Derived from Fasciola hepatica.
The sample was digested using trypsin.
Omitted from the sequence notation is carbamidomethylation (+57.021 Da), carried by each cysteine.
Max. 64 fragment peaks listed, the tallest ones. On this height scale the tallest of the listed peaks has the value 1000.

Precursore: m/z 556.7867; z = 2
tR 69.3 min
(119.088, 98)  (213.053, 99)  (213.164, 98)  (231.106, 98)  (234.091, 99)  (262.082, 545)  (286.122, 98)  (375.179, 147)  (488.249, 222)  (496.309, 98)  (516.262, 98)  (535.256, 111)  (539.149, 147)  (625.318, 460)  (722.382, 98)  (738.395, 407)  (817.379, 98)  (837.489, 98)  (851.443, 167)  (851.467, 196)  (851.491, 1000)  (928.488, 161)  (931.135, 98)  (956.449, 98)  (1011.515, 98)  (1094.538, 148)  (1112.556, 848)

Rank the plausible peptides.
TCLIESYVK (0.99)

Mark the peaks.
625.318	y5
738.395	y6
851.491	y7
1011.515	y8
262.082	b2
488.249	b4
234.091	a2
1112.556	precursor